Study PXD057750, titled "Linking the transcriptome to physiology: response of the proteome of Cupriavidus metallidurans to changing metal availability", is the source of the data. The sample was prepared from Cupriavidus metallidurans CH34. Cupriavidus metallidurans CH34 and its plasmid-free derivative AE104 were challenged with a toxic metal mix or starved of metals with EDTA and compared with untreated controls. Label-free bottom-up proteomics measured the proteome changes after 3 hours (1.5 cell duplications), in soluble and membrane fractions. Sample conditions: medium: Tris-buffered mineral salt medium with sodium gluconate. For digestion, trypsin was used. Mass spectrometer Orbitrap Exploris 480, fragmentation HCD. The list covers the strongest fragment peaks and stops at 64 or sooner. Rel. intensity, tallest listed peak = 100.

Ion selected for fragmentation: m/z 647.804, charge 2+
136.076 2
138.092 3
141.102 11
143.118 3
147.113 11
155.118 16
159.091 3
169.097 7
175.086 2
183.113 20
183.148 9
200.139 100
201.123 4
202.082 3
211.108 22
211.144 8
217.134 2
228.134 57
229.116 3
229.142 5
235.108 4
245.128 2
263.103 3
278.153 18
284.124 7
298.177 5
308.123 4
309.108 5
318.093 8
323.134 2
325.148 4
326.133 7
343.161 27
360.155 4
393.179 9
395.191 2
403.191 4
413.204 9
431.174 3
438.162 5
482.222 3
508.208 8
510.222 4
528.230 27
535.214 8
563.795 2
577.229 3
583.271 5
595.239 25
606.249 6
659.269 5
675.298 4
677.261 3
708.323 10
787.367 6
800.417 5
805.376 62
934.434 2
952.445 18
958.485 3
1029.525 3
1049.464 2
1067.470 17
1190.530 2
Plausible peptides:
1. NLDFPLSDDMK	very high, 99%
Elemental formula: C56H87N13O20S | Theoretical neutral mass: 1293.5911 Da | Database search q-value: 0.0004 | Source protein: Glutamate and aspartate transporter subunit periplasmic-binding component of ABC superfamily (gltI, Q1LRE1) | Protein positions: 277-287 | Order taken from the database: N1-L2
Peak identities: y1 at 147.113, internal LS-H2O at 183.113, internal PL-CO at 183.148, a2 at 200.139, internal LS at 201.123, b2-NH3 at 211.108, internal PL at 211.144, internal FP-CO at 217.134, b2 at 228.134, internal LD at 229.116, internal DF-CO at 235.108, internal FP at 245.128, internal DF at 263.103, y2 at 278.153, internal PLS at 298.177, internal SDD at 318.093, b3-H2O at 325.148, b3-NH3 at 326.133, b3 at 343.161, internal DFP at 360.155, y3 at 393.179, y7++ at 403.191, internal PLSD at 413.204, internal LSDD at 431.174, y4 at 508.208, internal PLSDD at 528.230, y5-H2O at 577.229, y5 at 595.239, internal PLSDDM at 659.269, y6 at 708.323, y7-H2O at 787.367, y7 at 805.376, y8-H2O at 934.434, y8 at 952.445, y9-H2O at 1049.464, y9 at 1067.470